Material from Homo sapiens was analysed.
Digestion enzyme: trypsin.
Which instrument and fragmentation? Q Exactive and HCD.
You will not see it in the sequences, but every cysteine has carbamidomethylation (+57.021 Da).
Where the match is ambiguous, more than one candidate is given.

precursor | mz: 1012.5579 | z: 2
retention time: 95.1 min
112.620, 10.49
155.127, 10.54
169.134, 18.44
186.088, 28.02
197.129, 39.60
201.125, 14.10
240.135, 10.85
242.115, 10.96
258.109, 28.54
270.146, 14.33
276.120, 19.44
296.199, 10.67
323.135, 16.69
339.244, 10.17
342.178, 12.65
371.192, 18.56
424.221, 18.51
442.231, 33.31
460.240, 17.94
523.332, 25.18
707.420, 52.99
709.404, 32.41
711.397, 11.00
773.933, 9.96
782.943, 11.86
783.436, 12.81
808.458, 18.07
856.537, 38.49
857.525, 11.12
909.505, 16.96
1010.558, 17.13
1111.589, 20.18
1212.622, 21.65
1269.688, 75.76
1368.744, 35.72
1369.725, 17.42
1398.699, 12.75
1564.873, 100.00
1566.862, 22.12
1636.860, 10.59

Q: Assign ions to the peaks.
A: 1564.873 is y16; 1269.688 is y13; 707.420 is y7; 197.129 is internal PV; 1368.744 is y14; 442.231 is b5-H2O; 258.109 is b3-H2O; 523.332 is y5; 1111.589 is y11; 276.120 is b3; 371.192 is b4-H2O; 169.134 is internal PV-CO; 808.458 is y8; 460.240 is b5; 1010.558 is y10; 909.505 is y9; 201.125 is internal SL; 782.943 is y16(2+); 296.199 is internal PVV; 155.127 is y1; 339.244 is y3; 773.933 is y16-H2O(2+)

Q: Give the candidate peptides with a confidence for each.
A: TSSLAPVVGTTTTTPSPSAIK(+8), almost certain, 99%